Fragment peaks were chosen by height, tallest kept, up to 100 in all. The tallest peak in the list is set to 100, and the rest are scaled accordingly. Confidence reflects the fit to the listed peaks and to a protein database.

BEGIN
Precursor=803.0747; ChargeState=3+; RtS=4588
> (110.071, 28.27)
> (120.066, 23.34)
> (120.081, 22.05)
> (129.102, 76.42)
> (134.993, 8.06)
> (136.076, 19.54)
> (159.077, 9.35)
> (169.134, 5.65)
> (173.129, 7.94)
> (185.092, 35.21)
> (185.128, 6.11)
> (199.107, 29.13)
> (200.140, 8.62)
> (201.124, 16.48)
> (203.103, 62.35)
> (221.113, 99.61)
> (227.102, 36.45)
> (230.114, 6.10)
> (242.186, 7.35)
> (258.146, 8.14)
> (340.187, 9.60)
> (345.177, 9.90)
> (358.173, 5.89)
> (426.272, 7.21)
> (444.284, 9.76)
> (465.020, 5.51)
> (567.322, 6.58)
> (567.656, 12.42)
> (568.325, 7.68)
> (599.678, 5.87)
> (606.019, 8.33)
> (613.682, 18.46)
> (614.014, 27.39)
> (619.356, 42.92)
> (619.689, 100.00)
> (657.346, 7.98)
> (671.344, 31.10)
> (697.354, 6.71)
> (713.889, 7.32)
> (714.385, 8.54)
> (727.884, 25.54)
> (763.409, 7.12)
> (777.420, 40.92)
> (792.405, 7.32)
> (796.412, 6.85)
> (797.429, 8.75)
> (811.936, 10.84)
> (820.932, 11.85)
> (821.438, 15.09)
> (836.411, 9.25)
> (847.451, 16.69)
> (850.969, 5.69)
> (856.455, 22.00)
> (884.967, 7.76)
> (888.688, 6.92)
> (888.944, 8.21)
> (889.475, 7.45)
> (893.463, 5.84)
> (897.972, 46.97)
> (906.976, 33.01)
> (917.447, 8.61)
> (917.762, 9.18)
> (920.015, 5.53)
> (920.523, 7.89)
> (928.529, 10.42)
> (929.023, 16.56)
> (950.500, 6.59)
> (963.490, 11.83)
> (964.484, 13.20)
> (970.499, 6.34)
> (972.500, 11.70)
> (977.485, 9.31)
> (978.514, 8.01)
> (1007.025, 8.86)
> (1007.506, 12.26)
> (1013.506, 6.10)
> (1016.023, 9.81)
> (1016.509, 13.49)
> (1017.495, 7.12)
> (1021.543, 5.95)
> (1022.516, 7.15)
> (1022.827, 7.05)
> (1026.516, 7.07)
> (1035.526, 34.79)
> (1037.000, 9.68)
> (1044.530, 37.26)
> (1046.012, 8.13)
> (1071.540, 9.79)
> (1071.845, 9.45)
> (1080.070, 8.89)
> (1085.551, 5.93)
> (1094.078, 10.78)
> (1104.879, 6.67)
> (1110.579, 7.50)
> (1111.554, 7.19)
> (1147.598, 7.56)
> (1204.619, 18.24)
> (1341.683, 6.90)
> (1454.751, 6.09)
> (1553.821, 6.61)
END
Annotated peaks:
120.066  y1
221.113  y2
242.186  b2
444.284  b4
977.485  b9
1204.619  b11
1341.683  b12
671.344  b12(2+)
1454.751  b13
727.884  b13(2+)
1553.821  b14
777.420  b14(2+)
820.932  b15(2+)
856.455  b16(2+)
906.976  b17(2+)
972.500  b18(2+)
1016.023  b19(2+)
1044.530  b20(2+)
1094.078  b21(2+)
203.103  y2-18
426.272  b4-18
811.936  b15-18(2+)
847.451  b16-18(2+)
897.972  b17-18(2+)
963.490  b18-18(2+)
1007.025  b19-18(2+)
1007.506  b19-17(2+)
1035.526  b20-18(2+)
1085.551  b21-17(2+)
159.077  SA internal
173.129  VT-28 internal
199.107  TP internal
201.124  VT internal
258.146  VSA internal
345.177  SGVT internal
110.071  imm. H
136.076  imm. Y
821.438  b15(2+) isotope
Match: KLTTPTYGDLNHLVSATMSGVTT
Confidence in the match: near certain
Molecular formula: C104H171N27O36S; Monoisotopic mass: 2406.2101 Da; Explained intensity: 50%; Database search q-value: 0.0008; Order not fixed by the main ion series: K1-L2, P5-D9, L10-N11

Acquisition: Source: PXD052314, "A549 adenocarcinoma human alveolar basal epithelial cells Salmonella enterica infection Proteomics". The study covers Escherichia coli and Homo sapiens. Sample details: strain: A549; material: cells. Digestion: none; peptides measured without protease treatment. Acquisition details: instrument Orbitrap Exploris 480, fragmentation HCD.